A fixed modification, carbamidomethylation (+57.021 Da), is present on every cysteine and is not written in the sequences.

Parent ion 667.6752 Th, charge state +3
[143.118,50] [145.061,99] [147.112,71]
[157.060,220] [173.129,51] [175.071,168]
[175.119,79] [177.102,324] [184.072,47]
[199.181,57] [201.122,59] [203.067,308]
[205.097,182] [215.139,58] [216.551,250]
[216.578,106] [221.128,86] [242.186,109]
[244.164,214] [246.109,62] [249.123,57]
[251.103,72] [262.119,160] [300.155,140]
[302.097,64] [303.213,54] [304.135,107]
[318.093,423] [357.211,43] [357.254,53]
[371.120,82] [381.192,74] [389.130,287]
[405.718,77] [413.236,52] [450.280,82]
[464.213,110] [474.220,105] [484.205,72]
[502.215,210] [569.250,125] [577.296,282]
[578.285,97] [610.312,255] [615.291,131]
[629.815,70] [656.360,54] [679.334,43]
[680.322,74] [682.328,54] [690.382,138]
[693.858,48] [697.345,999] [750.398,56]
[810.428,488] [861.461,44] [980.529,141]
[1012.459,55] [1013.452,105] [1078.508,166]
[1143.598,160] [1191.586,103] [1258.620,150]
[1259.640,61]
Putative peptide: SDDALLKN[Deamidated]YGLLSCFRK [firm, 99%]
Calculated monoisotopic mass: 2000.0037 Da
Cleavages seen: 15 of 16
Fragment ions:
[143.118,50] [?] [145.061,99] [?] [147.112,71] [y1]
[157.060,220] [?] [173.129,51] [int LS-28] [175.071,168] [a2]
[175.119,79] [?] [177.102,324] [?] [184.072,47] [?]
[199.181,57] [?] [201.122,59] [int LS] [203.067,308] [b2]
[205.097,182] [?] [215.139,58] [?] [216.551,250] [?]
[216.578,106] [?] [221.128,86] [?] [242.186,109] [int LK]
[244.164,214] [?] [246.109,62] [?] [249.123,57] [?]
[251.103,72] [?] [262.119,160] [?] [300.155,140] [int DAL]
[302.097,64] [int DDA] [303.213,54] [y2] [304.135,107] [?]
[318.093,423] [b3] [357.211,43] [int LKN[Deamidated]] [357.254,53] [?]
[371.120,82] [b4-18] [381.192,74] [?] [389.130,287] [b4]
[405.718,77] [y6^2] [413.236,52] [int DALL] [450.280,82] [y3]
[464.213,110] [int KN[Deamidated]YG] [474.220,105] [a5] [484.205,72] [b5-18]
[502.215,210] [b5] [569.250,125] [?] [577.296,282] [?]
[578.285,97] [?] [610.312,255] [y4] [615.291,131] [b6]
[629.815,70] [y10^2] [656.360,54] [?] [679.334,43] [y5-18]
[680.322,74] [y5-17] [682.328,54] [?] [690.382,138] [?]
[693.858,48] [y11^2] [697.345,999] [y5] [750.398,56] [y12^2]
[810.428,488] [y6] [861.461,44] [?] [980.529,141] [y8]
[1012.459,55] [?] [1013.452,105] [?] [1078.508,166] [b10]
[1143.598,160] [y9] [1191.586,103] [b11] [1258.620,150] [y10]
[1259.640,61] [?]

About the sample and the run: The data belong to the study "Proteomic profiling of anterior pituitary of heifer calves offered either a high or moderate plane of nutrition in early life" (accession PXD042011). The biological source of the sample is Bos taurus. The sample was digested using trypsin. Instrument used: Q Exactive HF. Fragmentation used: HCD.